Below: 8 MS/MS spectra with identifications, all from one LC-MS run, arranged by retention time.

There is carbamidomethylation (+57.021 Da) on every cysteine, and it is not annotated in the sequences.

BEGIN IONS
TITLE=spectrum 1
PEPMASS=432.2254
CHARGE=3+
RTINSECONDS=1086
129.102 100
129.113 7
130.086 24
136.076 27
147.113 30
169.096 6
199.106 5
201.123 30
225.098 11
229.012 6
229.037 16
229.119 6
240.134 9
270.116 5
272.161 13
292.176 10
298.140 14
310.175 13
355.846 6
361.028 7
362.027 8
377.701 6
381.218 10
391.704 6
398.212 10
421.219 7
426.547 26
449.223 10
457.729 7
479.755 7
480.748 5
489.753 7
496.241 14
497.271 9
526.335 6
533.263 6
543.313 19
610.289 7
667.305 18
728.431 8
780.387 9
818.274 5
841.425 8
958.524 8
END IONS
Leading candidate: KEKELGNDAYK - 99%
Mass error: -1.6 ppm
What each peak is: 129.102 y1-H2O+, 130.086 y1-NH3+, 136.076 imm Y, 147.113 y1+, 240.134 b2-H2O+, 310.175 y2+, 381.218 y3+, 391.704 b7-NH3++, 426.547 precursor-NH3+++, 449.223 b8-NH3++, 457.729 b8++, 496.241 y4+, 497.271 b4-H2O+, 610.289 y5+, 667.305 y6+, 780.387 y7+

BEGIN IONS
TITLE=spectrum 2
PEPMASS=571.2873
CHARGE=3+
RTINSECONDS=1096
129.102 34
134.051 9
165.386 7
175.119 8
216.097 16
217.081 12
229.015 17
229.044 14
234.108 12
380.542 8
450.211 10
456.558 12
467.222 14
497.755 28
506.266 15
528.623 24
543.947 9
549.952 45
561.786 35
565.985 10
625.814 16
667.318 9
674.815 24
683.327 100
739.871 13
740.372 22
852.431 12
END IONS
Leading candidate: KRTAEHEAAQQDLQS - 90%
Mass error: +6.7 ppm
What each peak is: 216.097 y2-H2O+, 217.081 y2-NH3+, 234.108 y2+, 497.755 b9++, 561.786 b10++, 625.814 b11++, 674.815 b12-NH3++, 683.327 b12++, 739.871 b13++, 740.372 b13++ iso1, 852.431 b7+

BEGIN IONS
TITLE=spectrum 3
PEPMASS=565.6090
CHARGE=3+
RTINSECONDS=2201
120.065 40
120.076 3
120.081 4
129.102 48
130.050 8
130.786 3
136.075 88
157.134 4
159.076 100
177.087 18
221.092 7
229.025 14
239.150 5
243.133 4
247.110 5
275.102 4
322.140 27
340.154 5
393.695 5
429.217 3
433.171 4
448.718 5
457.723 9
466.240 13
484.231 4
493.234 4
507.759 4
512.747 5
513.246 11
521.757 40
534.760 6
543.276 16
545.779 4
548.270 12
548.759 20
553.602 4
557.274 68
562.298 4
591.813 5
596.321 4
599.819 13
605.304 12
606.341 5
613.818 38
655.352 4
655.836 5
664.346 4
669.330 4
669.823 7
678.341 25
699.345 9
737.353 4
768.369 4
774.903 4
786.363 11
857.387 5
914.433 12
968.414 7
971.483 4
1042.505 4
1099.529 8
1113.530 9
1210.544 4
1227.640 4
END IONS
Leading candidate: KQGTFHSQQALEYGT - 99%
Mass error: -0.5 ppm
What each peak is: 120.065 y1+, 120.081 b2-H2O++, 136.075 imm Y, 159.076 y2-H2O+, 177.087 y2+, 221.092 YG internal, 239.150 b2-H2O+, 243.133 LE internal, 322.140 y3-H2O+, 340.154 y3+, 393.695 b7++, 448.718 b8-H2O++, 457.723 b8++, 512.747 b9-H2O++, 513.246 b9-NH3++, 521.757 b9++, 548.270 b10-H2O++, 548.759 b10-NH3++, 557.274 b10++, 562.298 b5+, 605.304 b11-NH3++, 613.818 b11++, 669.330 b12-H2O++, 669.823 b12-NH3++, 678.341 b12++, 699.345 b6+, 768.369 b7-H2O+, 914.433 b8+, 1042.505 b9+, 1113.530 b10+

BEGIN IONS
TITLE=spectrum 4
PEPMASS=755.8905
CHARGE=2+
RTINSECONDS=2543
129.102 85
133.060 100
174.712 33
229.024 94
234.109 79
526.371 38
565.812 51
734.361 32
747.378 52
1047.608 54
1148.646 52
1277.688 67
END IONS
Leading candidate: KKGVLETFSGTETN - 90%
Mass error: -0.7 ppm
What each peak is: 133.060 y1+, 234.109 y2+, 526.371 b5+, 565.812 b11-H2O++, 747.378 precursor-NH3++, 1148.646 b11+, 1277.688 b12+

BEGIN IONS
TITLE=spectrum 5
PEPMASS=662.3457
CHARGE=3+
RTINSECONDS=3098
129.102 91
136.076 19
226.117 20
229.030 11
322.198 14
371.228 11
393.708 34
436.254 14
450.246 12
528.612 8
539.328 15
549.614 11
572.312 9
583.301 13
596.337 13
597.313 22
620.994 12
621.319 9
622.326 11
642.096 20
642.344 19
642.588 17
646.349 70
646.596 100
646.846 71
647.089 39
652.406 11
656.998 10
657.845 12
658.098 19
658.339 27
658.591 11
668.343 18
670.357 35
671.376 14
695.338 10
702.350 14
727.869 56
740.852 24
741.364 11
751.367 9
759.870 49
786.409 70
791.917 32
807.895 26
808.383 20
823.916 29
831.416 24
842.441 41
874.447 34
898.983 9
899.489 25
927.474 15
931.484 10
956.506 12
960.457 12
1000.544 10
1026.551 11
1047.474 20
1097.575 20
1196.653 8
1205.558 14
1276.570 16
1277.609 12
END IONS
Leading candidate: KLEPQIASASEYAHRGLD - 90%
Mass error: +7.0 ppm
What each peak is: 136.076 imm Y, 371.228 b3+, 596.337 b5+, 597.313 y5+, 668.343 y6+, 695.338 y13++, 807.895 y15++, 831.416 y7+, 960.457 y8+, 1047.474 y9+, 1205.558 y11+, 1276.570 y12+
Likely also present: KRETGVDLTKDNM(ox)ALQRVREAAE, charge 4, m/z 662.35; its peaks: 572.312 b5+, 786.409 b7+, 899.489 b8+, 1000.544 b9+

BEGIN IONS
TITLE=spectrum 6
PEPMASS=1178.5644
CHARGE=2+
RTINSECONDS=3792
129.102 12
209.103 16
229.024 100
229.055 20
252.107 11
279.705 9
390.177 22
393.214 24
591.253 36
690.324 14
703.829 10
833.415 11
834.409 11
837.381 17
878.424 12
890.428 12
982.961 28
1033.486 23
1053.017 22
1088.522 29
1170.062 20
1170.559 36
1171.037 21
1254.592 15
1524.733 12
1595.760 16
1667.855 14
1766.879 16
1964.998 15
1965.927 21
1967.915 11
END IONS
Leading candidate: KYTPSGQAGAAASESLFVSNHAY - 90%
Mass error: +0.5 ppm
What each peak is: 390.177 y3+, 393.214 b3+, 591.253 y5+, 690.324 y6+, 703.829 b15++, 833.415 b8+, 837.381 y7+, 890.428 b9+, 1170.062 precursor-NH3++, 1170.559 precursor-NH3++ iso1

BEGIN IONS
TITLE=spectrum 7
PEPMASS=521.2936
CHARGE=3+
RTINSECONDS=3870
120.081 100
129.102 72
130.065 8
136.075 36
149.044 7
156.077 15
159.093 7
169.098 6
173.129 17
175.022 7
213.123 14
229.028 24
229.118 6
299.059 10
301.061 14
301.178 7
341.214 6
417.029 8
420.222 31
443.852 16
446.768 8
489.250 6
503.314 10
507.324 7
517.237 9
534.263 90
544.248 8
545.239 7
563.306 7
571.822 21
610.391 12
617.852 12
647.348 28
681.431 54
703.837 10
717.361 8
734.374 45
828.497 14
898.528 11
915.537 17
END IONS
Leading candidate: KPLTIGAFSLNSRTG - 90%
Mass error: -2.2 ppm
What each peak is: 120.081 imm F, 341.214 b7++, 420.222 y4+, 517.237 y5-NH3+, 534.263 y5+, 571.822 b11++, 610.391 b6+, 647.348 y6+, 681.431 b7+, 717.361 y7-NH3+, 734.374 y7+, 828.497 b8+, 915.537 b9+

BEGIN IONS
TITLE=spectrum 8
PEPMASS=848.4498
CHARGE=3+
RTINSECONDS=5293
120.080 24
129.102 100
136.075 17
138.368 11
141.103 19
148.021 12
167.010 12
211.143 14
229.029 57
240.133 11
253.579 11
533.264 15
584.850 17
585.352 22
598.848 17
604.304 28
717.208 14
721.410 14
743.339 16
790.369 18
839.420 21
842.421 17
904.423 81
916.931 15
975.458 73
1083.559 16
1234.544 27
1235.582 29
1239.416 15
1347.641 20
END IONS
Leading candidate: KLLGEEKVDAILCVAGGWAGGNAKS - 90%
Mass error: +2.4 ppm
What each peak is: 533.264 y6+, 598.848 b11++, 604.304 y7+, 790.369 y8+, 904.423 y10+, 975.458 y11+, 1234.544 y13+, 1347.641 y14+

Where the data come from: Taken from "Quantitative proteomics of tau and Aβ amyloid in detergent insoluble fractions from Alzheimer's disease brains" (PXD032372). The sample analysed here came from Homo sapiens. Recorded for this sample: material: frontal cortex; clinical group: Alzheimer's disease. Cleavage enzyme: Lys-N. The mass spectrometer used was Orbitrap Eclipse, with HCD as the fragmentation method.